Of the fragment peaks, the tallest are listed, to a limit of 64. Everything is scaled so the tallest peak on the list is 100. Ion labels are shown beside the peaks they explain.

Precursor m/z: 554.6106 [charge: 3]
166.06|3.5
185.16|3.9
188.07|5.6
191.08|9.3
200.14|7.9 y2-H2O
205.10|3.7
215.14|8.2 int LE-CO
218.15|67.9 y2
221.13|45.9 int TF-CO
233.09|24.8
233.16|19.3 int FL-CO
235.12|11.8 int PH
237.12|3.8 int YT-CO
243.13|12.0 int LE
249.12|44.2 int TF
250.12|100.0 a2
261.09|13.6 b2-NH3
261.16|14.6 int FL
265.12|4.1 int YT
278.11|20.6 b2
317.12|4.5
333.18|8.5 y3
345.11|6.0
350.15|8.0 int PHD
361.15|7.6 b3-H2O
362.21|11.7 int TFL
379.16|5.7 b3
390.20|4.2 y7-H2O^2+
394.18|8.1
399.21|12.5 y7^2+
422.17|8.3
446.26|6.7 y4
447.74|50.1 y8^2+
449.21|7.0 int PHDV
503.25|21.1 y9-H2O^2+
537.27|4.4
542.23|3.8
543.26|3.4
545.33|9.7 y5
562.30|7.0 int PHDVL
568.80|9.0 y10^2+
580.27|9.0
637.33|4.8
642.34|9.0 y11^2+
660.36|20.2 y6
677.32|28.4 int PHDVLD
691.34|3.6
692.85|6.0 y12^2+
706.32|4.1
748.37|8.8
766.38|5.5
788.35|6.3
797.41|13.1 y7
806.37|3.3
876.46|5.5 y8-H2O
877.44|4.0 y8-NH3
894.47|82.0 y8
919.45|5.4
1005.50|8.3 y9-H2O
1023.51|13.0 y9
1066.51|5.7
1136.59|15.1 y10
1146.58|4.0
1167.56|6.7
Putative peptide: NYTFLEPHDVLDAK - almost certain, 99%
PTMs: none
Molecular formula: C76H112N18O24
Share of listed intensity explained: 83%
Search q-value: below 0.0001
Source protein: 3-phosphoshikimate 1-carboxyvinyltransferase (aroA, O67494)
Residues whose order the peaks leave open: N1-Y2, A13-K14

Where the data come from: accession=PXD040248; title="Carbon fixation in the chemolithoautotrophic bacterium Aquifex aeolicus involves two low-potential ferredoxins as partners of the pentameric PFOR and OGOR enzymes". The analysed material came from Aquifex aeolicus. Sample details: strain: VF5; material: cells; medium: SME mineral medium with thiosulfate under H2/CO2; time: late exponential phase; extract: total protein extract (5% SDS), S-Trap digestion. Enzyme: trypsin. Precursors were fragmented using HCD; instrument: Q Exactive.